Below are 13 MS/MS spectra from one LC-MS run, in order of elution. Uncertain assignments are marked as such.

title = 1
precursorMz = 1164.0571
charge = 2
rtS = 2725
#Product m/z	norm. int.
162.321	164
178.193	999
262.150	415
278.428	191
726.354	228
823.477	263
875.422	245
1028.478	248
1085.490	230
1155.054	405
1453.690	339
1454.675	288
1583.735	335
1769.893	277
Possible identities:
* GSIYHSVEGPLTGHGESIQDSR selected as M+1 | 60%
Annotated peaks: 262.150 = y(2) | 726.354 = b(7)-H2O | 1028.478 = y(9) | 1085.490 = y(10) | 1155.054 = precursor-NH3++ | 1453.690 = y(14)

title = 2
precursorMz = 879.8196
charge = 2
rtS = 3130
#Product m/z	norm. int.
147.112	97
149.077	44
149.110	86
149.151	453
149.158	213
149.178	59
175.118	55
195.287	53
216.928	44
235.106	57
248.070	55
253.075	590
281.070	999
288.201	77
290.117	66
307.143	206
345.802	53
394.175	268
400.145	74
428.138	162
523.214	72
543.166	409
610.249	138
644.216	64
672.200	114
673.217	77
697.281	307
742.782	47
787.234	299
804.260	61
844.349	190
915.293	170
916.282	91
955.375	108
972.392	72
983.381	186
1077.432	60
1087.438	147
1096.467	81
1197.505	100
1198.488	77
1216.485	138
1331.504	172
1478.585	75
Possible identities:
* C(pyrocam)HFDEDQFSSESC(cam)K | 75%
Annotated peaks: 147.112 = y(1) | 235.106 = internal-FS | 248.070 = internal-SC(cam) | 253.075 = a(2) | 281.070 = b(2) | 290.117 = y(2)-NH3 | 307.143 = y(2) | 394.175 = y(3) | 400.145 = a(3) | 428.138 = b(3) | 523.214 = y(4) | 543.166 = b(4) | 610.249 = y(5) | 697.281 = y(6) | 787.234 = b(6) | 844.349 = y(7) | 915.293 = b(7) | 955.375 = y(8)-NH3 | 1087.438 = y(9) | 1216.485 = y(10) | 1331.504 = y(11) | 1478.585 = y(12)

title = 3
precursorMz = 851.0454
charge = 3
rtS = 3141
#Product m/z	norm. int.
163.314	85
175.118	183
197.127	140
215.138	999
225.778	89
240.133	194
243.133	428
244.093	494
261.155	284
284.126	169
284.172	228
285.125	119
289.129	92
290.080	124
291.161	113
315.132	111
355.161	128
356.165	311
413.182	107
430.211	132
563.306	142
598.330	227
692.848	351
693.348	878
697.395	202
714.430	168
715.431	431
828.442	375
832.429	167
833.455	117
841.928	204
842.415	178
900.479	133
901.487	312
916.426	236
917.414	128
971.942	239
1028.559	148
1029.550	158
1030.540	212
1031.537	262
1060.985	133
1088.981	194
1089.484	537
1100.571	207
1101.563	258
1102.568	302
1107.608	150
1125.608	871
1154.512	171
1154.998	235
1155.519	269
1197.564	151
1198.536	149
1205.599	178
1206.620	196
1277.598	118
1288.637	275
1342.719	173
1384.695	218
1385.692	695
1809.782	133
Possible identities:
* ELMGC(cam)QC(cam)C(cam)EEKPSIMVSNLHK selected as M+1 | 90%
Protein's organism: Homo sapiens
Annotated peaks: 215.138 = a(2) | 243.133 = b(2) | 284.172 = y(2) | 291.161 = y(5)-NH3++ | 356.165 = b(3)-H2O | 413.182 = b(4)-H2O | 563.306 = y(10)++ | 598.330 = y(5) | 697.395 = y(6) | 828.442 = y(7) | 916.426 = y(15)++ | 971.942 = y(16)-NH3++ | 1028.559 = y(9) | 1088.981 = y(18)++ | 1089.484 = y(18)++ M+1 | 1107.608 = y(10)-H2O | 1125.608 = y(10) | 1154.512 = y(19)++

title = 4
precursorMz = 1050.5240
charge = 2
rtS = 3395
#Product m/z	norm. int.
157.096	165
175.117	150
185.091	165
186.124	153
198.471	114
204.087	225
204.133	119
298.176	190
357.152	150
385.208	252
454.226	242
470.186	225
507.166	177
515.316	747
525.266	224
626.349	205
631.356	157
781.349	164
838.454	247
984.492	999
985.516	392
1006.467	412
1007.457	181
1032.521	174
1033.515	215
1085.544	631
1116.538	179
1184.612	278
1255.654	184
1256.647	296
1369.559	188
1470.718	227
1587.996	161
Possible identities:
* SPLSSASSQAVTPDEQPTLGK | 99%
Protein's organism: Homo sapiens
Peptide ends: one end was not made by the enzyme
Annotated peaks: 157.096 = a(2) | 185.091 = b(2) | 186.124 = y(2)-H2O | 204.133 = y(2) | 298.176 = b(3) | 385.208 = b(4) | 454.226 = b(5)-H2O | 470.186 = internal-PDEQ | 515.316 = y(5) | 525.266 = b(6)-H2O | 626.349 = y(6)-NH3 | 984.492 = y(9) | 1085.544 = y(10) | 1116.538 = b(12) | 1184.612 = y(11) | 1255.654 = y(12) | 1470.718 = y(14)

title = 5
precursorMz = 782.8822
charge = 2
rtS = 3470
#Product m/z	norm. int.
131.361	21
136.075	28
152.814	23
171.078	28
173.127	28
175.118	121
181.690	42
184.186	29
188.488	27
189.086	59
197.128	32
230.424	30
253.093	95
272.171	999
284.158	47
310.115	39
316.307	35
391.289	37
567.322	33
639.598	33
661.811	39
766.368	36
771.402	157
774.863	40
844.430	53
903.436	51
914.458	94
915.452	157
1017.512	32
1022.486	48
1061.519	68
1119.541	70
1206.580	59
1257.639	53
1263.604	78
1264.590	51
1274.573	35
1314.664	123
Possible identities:
* TSLGSGFGSPSVTDPR | 99%
Protein's organism: Homo sapiens
Annotated peaks: 171.078 = b(2)-H2O | 175.118 = y(1) | 189.086 = b(2) | 272.171 = y(2) | 284.158 = b(3)-H2O | 771.402 = y(7) | 915.452 = y(9) | 1119.541 = y(11) | 1206.580 = y(12) | 1263.604 = y(13)

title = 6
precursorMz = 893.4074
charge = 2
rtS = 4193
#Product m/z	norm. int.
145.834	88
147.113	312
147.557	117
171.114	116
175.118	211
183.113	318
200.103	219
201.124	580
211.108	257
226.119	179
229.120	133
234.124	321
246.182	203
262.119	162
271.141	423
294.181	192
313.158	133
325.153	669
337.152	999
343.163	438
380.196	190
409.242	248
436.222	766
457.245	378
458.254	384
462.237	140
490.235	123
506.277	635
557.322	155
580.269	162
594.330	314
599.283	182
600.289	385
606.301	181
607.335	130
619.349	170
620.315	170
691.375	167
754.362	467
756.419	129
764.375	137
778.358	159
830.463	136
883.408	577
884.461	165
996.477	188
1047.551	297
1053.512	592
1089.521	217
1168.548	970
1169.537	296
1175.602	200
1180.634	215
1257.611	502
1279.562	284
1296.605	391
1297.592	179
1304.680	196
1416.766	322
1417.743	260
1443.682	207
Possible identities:
* EVNFQDGIDC(cam)GGAYIK | 99%
Protein's organism: Homo sapiens
Peptide ends: one end was not made by the enzyme
Annotated peaks: 147.113 = y(1) | 201.124 = a(2) | 211.108 = b(2)-H2O | 229.120 = b(2) | 325.153 = b(3)-H2O | 343.163 = b(3) | 462.237 = a(4) | 490.235 = b(4) | 600.289 = b(5)-H2O | 883.408 = y(8) | 996.477 = y(9) | 1053.512 = y(10) | 1168.548 = y(11) | 1279.562 = y(12)-NH3 | 1296.605 = y(12) | 1443.682 = y(13)

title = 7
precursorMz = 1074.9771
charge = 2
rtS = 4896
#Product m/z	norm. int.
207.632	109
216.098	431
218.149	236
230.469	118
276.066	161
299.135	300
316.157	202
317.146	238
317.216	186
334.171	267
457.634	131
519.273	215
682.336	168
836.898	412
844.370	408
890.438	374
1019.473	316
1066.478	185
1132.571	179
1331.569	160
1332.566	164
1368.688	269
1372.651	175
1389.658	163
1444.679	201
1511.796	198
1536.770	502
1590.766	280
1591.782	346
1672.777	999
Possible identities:
* TNTC(cam)PADQEIEHAYSDVAK | 99%
Protein's organism: Homo sapiens
Peptide ends: one end was not made by the enzyme
Annotated peaks: 216.098 = b(2) | 218.149 = y(2) | 299.135 = b(3)-H2O | 317.146 = b(3) | 317.216 = y(3) | 519.273 = y(5) | 682.336 = y(6) | 836.898 = y(15)++ | 890.438 = y(8) | 1019.473 = y(9) | 1066.478 = precursor-NH3++ | 1132.571 = y(10) | 1372.651 = y(12)-NH3 | 1389.658 = y(12) | 1672.777 = y(15)

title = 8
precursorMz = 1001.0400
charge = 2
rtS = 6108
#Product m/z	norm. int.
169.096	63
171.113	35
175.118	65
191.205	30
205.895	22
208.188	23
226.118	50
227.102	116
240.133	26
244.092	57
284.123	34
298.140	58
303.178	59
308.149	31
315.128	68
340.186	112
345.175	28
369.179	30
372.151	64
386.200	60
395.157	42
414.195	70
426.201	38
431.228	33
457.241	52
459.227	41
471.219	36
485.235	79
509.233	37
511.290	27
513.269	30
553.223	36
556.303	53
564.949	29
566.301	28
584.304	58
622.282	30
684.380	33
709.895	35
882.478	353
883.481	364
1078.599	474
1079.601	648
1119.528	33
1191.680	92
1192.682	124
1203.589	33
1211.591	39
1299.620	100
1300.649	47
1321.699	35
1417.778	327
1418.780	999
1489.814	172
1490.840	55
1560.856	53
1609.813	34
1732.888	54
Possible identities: unknown

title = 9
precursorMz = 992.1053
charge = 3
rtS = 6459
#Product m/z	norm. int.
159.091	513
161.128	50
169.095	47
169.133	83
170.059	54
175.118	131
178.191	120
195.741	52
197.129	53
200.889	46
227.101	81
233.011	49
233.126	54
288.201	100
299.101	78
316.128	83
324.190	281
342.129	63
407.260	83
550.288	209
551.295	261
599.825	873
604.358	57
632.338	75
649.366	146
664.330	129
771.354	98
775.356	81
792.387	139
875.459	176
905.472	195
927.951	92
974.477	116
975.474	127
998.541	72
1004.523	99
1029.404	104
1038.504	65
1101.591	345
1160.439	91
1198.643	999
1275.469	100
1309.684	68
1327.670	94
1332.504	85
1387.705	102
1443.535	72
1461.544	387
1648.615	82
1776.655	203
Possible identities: none found

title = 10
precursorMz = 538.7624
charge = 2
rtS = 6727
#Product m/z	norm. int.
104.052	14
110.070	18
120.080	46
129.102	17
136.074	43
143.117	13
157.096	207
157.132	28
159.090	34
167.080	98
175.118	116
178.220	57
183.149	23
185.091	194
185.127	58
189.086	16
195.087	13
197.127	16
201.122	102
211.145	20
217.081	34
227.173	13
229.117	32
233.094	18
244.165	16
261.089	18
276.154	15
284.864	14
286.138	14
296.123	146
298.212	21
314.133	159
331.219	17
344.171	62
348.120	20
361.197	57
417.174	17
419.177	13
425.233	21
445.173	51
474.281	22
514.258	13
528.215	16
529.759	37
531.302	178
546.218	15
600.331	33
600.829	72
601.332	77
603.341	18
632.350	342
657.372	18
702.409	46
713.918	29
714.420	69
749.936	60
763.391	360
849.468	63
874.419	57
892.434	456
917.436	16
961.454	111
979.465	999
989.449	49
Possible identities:
* PSEMTGIWR | 99%
Protein's organism: Homo sapiens
Peptide ends: one end was not made by the enzyme
Annotated peaks: 104.052 = immonium M | 157.096 = a(2) | 159.090 = immonium W | 167.080 = b(2)-H2O | 175.118 = y(1) | 185.091 = b(2) | 189.086 = internal-SE-CO | 217.081 = internal-SE | 233.094 = internal-MT | 261.089 = internal-EM | 286.138 = a(3) | 296.123 = b(3)-H2O | 314.133 = b(3) | 344.171 = y(2)-NH3 | 348.120 = internal-SEM | 361.197 = y(2) | 445.173 = b(4) | 474.281 = y(3) | 528.215 = b(5)-H2O | 529.759 = precursor-H2O++ | 531.302 = y(4) | 546.218 = b(5) | 632.350 = y(5) | 763.391 = y(6) | 874.419 = y(7)-H2O | 892.434 = y(7) | 961.454 = y(8)-H2O | 979.465 = y(8)

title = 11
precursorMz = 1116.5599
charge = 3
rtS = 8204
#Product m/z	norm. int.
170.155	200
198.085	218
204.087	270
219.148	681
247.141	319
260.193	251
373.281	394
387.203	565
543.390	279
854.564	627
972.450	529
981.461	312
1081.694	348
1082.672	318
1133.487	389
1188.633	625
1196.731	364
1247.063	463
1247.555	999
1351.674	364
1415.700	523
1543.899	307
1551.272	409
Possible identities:
* FVSAIEGMHPN(-nh3)QEDHETFVDINPLTGIILK | 25%
* FVSAIEGMHPNQ(-nh3)EDHETFVDINPLTGIILK | 10%
Positional isomers that this scan does not fully resolve.
Annotated peaks for the first candidate: 219.148 = a(2) | 247.141 = b(2) | 260.193 = y(2) | 373.281 = y(3) | 387.203 = b(4)-H2O | 543.390 = y(5) | 854.564 = y(8) | 972.450 = b(9) | 1081.694 = y(10) | 1196.731 = y(11) | 1247.555 = b(22)++ | 1415.700 = y(25)++ | 1543.899 = y(14) | 1551.272 = y(28)++

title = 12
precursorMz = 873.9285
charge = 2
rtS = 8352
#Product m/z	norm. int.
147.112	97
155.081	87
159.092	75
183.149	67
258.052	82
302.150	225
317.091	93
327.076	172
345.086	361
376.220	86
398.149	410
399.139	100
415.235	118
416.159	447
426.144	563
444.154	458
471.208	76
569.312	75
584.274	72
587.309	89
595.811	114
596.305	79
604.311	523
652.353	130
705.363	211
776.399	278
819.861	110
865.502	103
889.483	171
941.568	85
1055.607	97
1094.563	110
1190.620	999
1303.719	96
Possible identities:
* C(cam)N(-nh3)SVLPGFIATPMTQK | 75%
Annotated peaks: 147.112 = y(1) | 155.081 = internal-PG | 258.052 = b(2) | 302.150 = internal-PGF | 317.091 = a(3) | 327.076 = b(3)-H2O | 345.086 = b(3) | 376.220 = y(3) | 415.235 = internal-LPGF | 416.159 = a(4) | 426.144 = b(4)-H2O | 444.154 = b(4) | 587.309 = y(11)-NH3++ | 595.811 = y(11)++ | 604.311 = y(5) | 652.353 = y(12)++ | 705.363 = y(6) | 776.399 = y(7) | 889.483 = y(8) | 1190.620 = y(11) | 1303.719 = y(12)

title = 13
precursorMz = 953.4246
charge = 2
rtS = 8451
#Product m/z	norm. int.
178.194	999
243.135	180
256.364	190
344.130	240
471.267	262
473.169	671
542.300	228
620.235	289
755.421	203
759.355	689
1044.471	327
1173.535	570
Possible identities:
* C(pyrocam)SLEFLEDAVGC(cam)APAQR | 70%
Annotated peaks: 243.135 = internal-LE | 344.130 = b(3) | 471.267 = y(4) | 473.169 = b(4) | 542.300 = y(5) | 620.235 = b(5) | 759.355 = y(7) | 1044.471 = y(10) | 1173.535 = y(11)

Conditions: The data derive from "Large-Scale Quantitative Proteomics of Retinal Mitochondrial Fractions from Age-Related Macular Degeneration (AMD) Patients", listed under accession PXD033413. The sample originates from Homo sapiens. Recorded for this sample: material: retinal pigment epithelium, organelle-enriched fraction; clinical group: no AMD (Minnesota Grading System stage 1). Proteins were proteolysed with trypsin. Instrument | Orbitrap Fusion Lumos.